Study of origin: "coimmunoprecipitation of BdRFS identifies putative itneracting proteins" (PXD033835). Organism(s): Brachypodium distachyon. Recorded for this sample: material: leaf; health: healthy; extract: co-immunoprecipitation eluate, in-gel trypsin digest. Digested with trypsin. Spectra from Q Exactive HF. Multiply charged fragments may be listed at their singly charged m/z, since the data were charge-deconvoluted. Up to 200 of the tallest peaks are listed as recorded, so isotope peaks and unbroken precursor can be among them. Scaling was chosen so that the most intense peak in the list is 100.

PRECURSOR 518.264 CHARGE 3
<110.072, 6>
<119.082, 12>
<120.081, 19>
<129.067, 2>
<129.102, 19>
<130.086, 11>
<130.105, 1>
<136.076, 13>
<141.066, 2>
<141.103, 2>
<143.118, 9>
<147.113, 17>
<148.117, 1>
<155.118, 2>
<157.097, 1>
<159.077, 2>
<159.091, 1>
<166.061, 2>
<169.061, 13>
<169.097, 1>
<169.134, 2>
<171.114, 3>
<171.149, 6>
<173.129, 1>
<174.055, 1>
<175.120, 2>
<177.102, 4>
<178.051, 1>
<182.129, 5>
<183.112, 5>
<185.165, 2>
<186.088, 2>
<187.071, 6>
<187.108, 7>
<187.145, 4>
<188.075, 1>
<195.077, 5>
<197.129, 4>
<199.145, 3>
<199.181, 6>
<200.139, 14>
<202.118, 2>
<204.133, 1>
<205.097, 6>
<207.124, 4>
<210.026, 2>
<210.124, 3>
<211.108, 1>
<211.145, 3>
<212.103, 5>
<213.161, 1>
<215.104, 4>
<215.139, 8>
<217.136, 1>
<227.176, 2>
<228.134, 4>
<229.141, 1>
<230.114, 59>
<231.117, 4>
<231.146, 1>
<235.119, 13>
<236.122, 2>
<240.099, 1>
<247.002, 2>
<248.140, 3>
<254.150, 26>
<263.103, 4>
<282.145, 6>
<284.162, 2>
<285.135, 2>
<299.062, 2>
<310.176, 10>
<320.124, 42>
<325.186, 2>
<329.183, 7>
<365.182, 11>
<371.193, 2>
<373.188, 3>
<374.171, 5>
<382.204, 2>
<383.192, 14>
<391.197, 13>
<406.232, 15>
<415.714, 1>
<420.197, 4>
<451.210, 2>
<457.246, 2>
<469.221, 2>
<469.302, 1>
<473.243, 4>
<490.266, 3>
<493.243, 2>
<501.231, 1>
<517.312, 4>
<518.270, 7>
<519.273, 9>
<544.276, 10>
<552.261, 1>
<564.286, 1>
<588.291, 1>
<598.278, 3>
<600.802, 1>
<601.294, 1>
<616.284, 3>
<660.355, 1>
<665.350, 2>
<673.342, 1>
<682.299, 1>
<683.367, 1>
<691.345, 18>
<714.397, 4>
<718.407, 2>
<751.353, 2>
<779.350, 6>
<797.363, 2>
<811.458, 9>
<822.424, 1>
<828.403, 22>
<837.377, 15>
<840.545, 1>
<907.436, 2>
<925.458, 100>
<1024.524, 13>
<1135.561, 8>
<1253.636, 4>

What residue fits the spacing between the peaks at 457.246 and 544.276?
The interval measures 87.030 and matches serine (S), residue mass 87.032.

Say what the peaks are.
110.072 imm. H, 120.081 imm. F, 129.102 y1-H2O, 130.086 y1-NH3, 130.105 y1-H2O M+1, 136.076 imm. Y, 147.113 y1, 148.117 y1 M+1, 159.077 a2, 169.061 b2-H2O, 187.071 b2, 188.075 b2 M+1, 282.145 b3-H2O, 310.176 y2, 325.186 int(QVP), 329.183 int(TQV), 383.192 b4-H2O, 457.246 y3, 469.221 int(PHFS), 544.276 y4, 616.284 int(PHFSF), 673.342 y5-H2O, 691.345 y5, 779.350 int(PHFSFY), 828.403 y6, 907.436 y7-H2O, 925.458 y7, 1024.524 y8, 1135.561 y9-NH3, 1253.636 y10

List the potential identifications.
{"EGITQVPHFSFYK": "99%"}

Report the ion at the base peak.
That peak, m/z 925.458, is y7: the last 7 residues (PHFSFYK), charge 1+.